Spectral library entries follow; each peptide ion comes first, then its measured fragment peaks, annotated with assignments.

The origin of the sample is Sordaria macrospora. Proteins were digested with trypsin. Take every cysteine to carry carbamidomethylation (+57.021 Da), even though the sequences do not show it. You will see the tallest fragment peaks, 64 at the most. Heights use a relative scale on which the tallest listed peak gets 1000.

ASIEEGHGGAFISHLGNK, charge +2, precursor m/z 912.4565
129.102  173 y1-H2O,
195.088  109 int GH,
196.574  78,
225.099  73 int SH,
243.135  91 int IE,
254.150  330 b3-H2O,
261.156  165 y2,
283.140  79,
318.177  833 y3,
338.181  64 int ISH,
372.177  62 int IEE,
401.205  138 b4,
431.261  662 y4,
568.319  358 y5,
619.323  88 y12++,
619.825  171,
630.817  75,
648.335  86,
655.353  616 y6,
688.825  108,
696.330  528 a7,
706.317  100 b7-H2O,
724.327  461 b7,
754.368  143,
768.434  235 y7,
777.379  102,
781.344  223 b8,
782.885  71,
783.412  140,
838.370  116 b9,
839.384  98,
848.906  99,
881.419  59,
894.950  73,
895.436  66,
903.955  648 precursor-NH3++,
904.432  193,
909.404  270 b10,
915.503  219 y8,
987.548  95,
1043.559  331 y10,
1056.468  314 b11,
1083.568  115 y11-NH3,
1100.584  1000 y11,
1169.555  395 b12,
1237.645  117 y12,
1238.629  400,
1239.575  280,
1256.580  271 b13,
1277.644  64 y13-NH3,
1294.658  391 y13,
1365.654  109 a14,
1376.640  185,
1393.661  387 b14,
1394.642  284,
1405.699  66 y14-H2O,
1406.689  93 y14-NH3,
1423.714  205 y14,
1424.707  212 y14 iso1,
1479.739  120,
1507.723  333,
1553.737  167,
1564.768  136,
1678.795  306
Match confidence: near certain

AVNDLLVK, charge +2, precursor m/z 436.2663
70.064  19,
72.081  415 imm(V),
84.081  24 imm(K-NH3),
86.097  68 imm(L/I),
87.056  25 imm(N),
126.463  15,
129.102  56 y1-H2O,
130.086  38 y1-NH3,
143.118  1000 a2,
147.113  77 y1,
171.113  235 b2,
187.144  12,
230.077  45 int ND,
246.181  101 y2,
315.166  35,
342.201  24 int DLL,
343.161  289 int NDL,
359.266  82 y3,
439.219  14,
442.228  13 int VNDL,
456.246  130 int NDLL,
470.236  15,
472.350  84 y4,
555.311  11,
587.375  59 y5,
684.383  45,
701.419  363 y6,
712.375  12,
800.484  11 y7
Match confidence: near certain

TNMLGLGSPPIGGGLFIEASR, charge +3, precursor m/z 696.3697
147.113  28,
159.091  66,
175.119  71 y1,
183.149  67,
216.097  307 b2,
233.165  50 int LF-CO,
261.160  53 int LF,
302.153  33 int MLG,
308.198  36 int PPI,
333.189  107 y3,
347.138  106 b3,
462.230  210 y4,
517.241  45 b5,
575.316  315 y5,
608.828  43 y12++,
657.866  331,
722.386  554 y6,
723.380  62,
756.364  90 b8-H2O,
774.377  57 b8,
949.515  130 y9,
1006.534  1000 y10,
1119.611  129 y11,
1216.661  67 y12,
1217.670  348,
1313.721  895 y13
Match confidence: near certain

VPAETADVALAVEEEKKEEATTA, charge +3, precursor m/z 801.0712
169.133  645 a2,
173.092  119 y2-H2O,
191.102  564 y2,
197.129  620 b2,
201.087  223 int AE,
203.102  370 int TT,
268.166  303 b3,
286.141  115 int ADV,
288.119  184 int TAD,
298.140  763 int PAE,
302.135  100 int AET,
397.208  352 b4,
399.189  244,
427.716  101,
470.248  240,
497.280  120,
585.249  442 int PAETAD,
587.268  106,
666.308  142 b7-H2O,
684.318  513 b7,
735.320  169,
749.361  152 y7,
755.354  843,
768.383  819,
783.381  309 b8,
810.410  113,
854.424  1000 b9,
868.430  272,
877.450  266 y8,
899.455  104,
917.449  168,
939.467  309,
945.456  104,
952.968  239,
967.502  395 b10,
994.487  116 y19-NH3++,
1002.991  101 y19++,
1003.487  344,
1006.505  216 y9,
1038.526  388 b11,
1056.488  110,
1057.511  108,
1058.998  112 y20-NH3++,
1068.020  611,
1072.498  188,
1074.486  324,
1103.543  974,
1135.538  223 y10,
1152.043  220,
1173.560  233,
1175.534  225,
1246.559  112 y11-H2O,
1257.603  106,
1264.595  465 y11,
1265.581  414,
1274.592  163,
1328.666  126,
1346.636  256 y12-NH3,
1363.637  308 y12,
1364.650  397 y12 iso1,
1434.680  575 y13,
1548.806  181,
1618.807  188 y15,
1714.831  103
Match confidence: near certain

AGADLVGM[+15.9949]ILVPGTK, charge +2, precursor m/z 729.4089
120.081  55,
129.066  37 b2,
129.102  31 y1-H2O,
136.075  166,
147.113  32 y1,
155.081  38,
187.144  38,
200.103  43 b3,
209.128  157,
213.160  28,
221.091  34,
229.119  39,
244.092  48 int GAD,
248.161  38 y2,
256.129  43 int PGT,
303.170  64,
305.179  63 y3,
315.129  183 b4,
318.148  49 int GM[+15.9949]I,
320.196  183,
322.202  107,
347.187  56,
357.176  43 int GADL,
369.177  46,
373.173  70,
375.181  94,
382.210  44,
383.191  39,
384.155  49,
384.224  80 y4-H2O,
400.219  129 a5,
402.234  1000 y4,
410.201  43 b5-H2O,
428.212  156 b5,
431.233  47 int GM[+15.9949]IL,
433.258  29,
456.245  44,
466.301  42,
482.262  32,
499.289  59 a6,
501.302  139 y5,
527.283  47 b6,
530.300  55,
581.300  24,
582.300  159,
583.302  536,
593.316  39,
607.338  106,
614.394  70,
629.372  23,
641.391  240,
642.376  141,
669.331  64,
670.334  369,
691.359  83,
727.471  54 y7,
747.345  123,
798.323  26,
844.418  38 b9,
867.525  172 y9-CH4SO,
927.545  180,
931.530  331 y9,
966.595  74 y10-CH4SO,
1030.596  159 y10
Match confidence: near certain